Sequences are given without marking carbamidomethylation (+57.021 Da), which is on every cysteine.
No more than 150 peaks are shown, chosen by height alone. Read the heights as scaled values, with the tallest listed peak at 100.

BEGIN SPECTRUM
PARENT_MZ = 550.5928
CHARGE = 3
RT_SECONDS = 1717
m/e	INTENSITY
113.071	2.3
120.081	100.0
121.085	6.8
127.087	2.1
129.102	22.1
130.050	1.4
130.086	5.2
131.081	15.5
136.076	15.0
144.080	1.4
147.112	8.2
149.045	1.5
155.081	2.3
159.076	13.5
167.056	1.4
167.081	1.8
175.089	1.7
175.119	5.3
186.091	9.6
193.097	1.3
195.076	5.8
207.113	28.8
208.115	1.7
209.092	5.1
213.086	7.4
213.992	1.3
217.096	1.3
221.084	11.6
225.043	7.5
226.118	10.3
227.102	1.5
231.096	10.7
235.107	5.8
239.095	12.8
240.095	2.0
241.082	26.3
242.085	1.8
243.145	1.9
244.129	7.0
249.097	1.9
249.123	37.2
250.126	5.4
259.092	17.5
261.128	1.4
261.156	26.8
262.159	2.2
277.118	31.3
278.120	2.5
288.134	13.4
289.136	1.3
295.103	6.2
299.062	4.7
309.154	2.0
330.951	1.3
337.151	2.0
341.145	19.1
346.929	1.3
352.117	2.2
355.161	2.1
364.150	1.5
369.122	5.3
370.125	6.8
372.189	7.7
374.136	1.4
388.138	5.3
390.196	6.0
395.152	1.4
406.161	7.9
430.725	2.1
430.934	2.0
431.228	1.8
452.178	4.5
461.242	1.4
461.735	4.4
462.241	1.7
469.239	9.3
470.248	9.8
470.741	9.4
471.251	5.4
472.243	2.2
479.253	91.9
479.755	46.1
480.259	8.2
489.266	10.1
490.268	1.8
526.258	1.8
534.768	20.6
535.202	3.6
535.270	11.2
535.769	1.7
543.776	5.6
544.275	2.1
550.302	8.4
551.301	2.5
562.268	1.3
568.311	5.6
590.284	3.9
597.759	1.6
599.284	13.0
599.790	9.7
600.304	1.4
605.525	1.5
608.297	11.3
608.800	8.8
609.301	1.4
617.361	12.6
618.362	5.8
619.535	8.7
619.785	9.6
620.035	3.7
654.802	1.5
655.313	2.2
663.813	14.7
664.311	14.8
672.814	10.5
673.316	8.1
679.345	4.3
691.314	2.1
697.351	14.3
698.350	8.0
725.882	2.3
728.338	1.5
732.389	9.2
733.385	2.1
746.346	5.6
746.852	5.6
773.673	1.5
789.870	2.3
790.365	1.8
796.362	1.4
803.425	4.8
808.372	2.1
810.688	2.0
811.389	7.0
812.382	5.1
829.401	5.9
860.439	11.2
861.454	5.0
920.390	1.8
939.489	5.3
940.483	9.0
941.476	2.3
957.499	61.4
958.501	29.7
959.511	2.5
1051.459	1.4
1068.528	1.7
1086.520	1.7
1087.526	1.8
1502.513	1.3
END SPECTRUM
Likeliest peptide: ASFEEEPGADKVENK
Estimated confidence: 99%
Modifications: none; Elemental formula: C70H108N18O28; Calculated mass: 1648.7580 Da; Precursor mass error: -0.9 ppm; Bond coverage: 14 of 14; Protein: Tetratricopeptide repeat protein 1 (TTC1, Q99614); Protein positions: 68-82; Measured neutral mass: 1648.757 Da; Stretches of unproven order: none
Identified fragments:
| m/z | ion |
|---|---|
| 147.11 | y(1)+ |
| 261.16 | y(2)+ |
| 131.08 | y(2)++ |
| 390.20 | y(3)+ |
| 489.27 | y(4)+ |
| 617.36 | y(5)+ |
| 732.39 | y(6)+ |
| 803.43 | y(7)+ |
| 860.44 | y(8)+ |
| 430.73 | y(8)++ |
| 957.50 | y(9)+ |
| 479.25 | y(9)++ |
| 543.78 | y(10)++ |
| 608.30 | y(11)++ |
| 672.81 | y(12)++ |
| 746.35 | y(13)++ |
| 789.87 | y(14)++ |
| 159.08 | b(2)+ |
| 129.10 | y(1)-H2O+ |
| 130.09 | y(1)-NH3+ |
| 243.15 | y(2)-H2O+ |
| 244.13 | y(2)-NH3+ |
| 372.19 | y(3)-H2O+ |
| 472.24 | y(4)-NH3+ |
| 939.49 | y(9)-H2O+ |
| 940.48 | y(9)-NH3+ |
| 470.25 | y(9)-H2O++ |
| 470.74 | y(9)-NH3++ |
| 1068.53 | y(10)-H2O+ |
| 534.77 | y(10)-H2O++ |
| 599.28 | y(11)-H2O++ |
| 663.81 | y(12)-H2O++ |
| 664.31 | y(12)-NH3++ |
| 288.13 | b(3)-H2O+ |
| 127.09 | int. PG-CO |
| 155.08 | int. PG |
| 207.11 | int. SF-CO |
| 209.09 | int. EP-H2O |
| 217.10 | int. SF-H2O |
| 226.12 | int. PGA |
| 227.10 | int. EP |
| 231.10 | int. EE-CO |
| 235.11 | int. SF |
| 241.08 | int. EE-H2O |
| 249.12 | int. FE-CO |
| 259.09 | int. EE |
| 277.12 | int. FE |
| 341.15 | int. PGAD |
| 355.16 | int. EPGA |
| 364.15 | int. SFE |
| 406.16 | int. FEE |
| 469.24 | int. PGADK |
| 535.20 | int. FEEE |
| 568.31 | int. PGADKV |
| 120.08 | immonium F |
| 121.09 | immonium F 13C |
| 208.12 | int. SF-CO 13C |
| 242.09 | int. EE-H2O 13C |
| 250.13 | int. FE-CO 13C |
| 262.16 | y(2)+ 13C |
| 278.12 | int. FE 13C |
| 289.14 | b(3)-H2O+ 13C |
| 431.23 | y(8)++ 13C |
| 479.76 | y(9)++ 13C |
| 480.26 | y(9)++ 13C2 |
| 490.27 | y(4)+ 13C |
| 535.27 | y(10)-H2O++ 13C |
| 535.77 | y(10)-H2O++ 13C2 |
| 544.28 | y(10)++ 13C |
| 599.79 | y(11)-H2O++ 13C |
| 608.80 | y(11)++ 13C |
| 609.30 | y(11)++ 13C2 |
| 618.36 | y(5)+ 13C |
| 673.32 | y(12)++ 13C |
| 746.85 | y(13)++ 13C |
| 958.50 | y(9)+ 13C |
| 959.51 | y(9)+ 13C2 |

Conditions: Source species: Homo sapiens. The method of fragmentation was HCD.